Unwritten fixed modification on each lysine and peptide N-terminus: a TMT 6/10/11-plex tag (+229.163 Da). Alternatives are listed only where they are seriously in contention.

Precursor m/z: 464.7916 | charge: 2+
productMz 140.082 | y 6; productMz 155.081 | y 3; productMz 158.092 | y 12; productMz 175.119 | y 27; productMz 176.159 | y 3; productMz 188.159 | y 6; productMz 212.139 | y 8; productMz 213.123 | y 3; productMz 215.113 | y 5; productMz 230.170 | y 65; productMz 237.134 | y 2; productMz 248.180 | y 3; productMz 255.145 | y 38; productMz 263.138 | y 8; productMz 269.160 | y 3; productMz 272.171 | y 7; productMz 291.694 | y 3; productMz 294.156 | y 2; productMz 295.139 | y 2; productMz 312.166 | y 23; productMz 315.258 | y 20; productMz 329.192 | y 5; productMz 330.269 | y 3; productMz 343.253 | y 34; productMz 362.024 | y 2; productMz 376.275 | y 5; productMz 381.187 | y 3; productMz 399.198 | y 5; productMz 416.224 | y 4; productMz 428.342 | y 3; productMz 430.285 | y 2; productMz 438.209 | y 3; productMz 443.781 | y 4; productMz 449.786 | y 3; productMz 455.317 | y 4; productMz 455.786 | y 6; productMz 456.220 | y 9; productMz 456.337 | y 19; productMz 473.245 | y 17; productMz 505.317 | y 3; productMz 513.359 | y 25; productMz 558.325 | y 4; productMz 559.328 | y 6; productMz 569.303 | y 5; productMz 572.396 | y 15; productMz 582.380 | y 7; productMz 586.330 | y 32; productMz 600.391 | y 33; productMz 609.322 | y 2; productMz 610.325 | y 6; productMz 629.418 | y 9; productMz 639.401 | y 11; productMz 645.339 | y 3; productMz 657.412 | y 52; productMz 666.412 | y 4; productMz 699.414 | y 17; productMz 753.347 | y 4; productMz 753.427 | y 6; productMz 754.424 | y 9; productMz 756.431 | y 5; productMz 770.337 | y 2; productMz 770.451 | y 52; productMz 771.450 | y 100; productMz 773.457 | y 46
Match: LLGSGPR
Match confidence: confident, 99%
Theoretical neutral mass: 927.5705 Da
Precursor mass error: -1.9 ppm
Bond coverage: 6 of 6
Neutral mass: 927.569 Da
Order not shown by the fragments: none
Fragment matches: 175.119 (y1), 272.171 (y2), 329.192 (y3), 416.224 (y4), 473.245 (y5), 586.330 (y6), 343.253 (b1), 456.337 (b2), 513.359 (b3), 600.391 (b4), 657.412 (b5), 158.092 (y1-NH3), 255.145 (y2-NH3), 312.166 (y3-NH3), 399.198 (y4-NH3), 456.220 (y5-NH3), 569.303 (y6-NH3), 582.380 (b4-H2O), 639.401 (b5-H2O), 315.258 (a1), 428.342 (a2), 572.396 (a4), 629.418 (a5), 455.786 (prec-H2O 2+), 155.081 (int(GP)), 230.170 (intact tag)

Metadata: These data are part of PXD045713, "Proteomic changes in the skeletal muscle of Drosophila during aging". Sample origin: Drosophila melanogaster. The sample was digested using trypsin. Fragmentation: HCD; instrument: Orbitrap Fusion.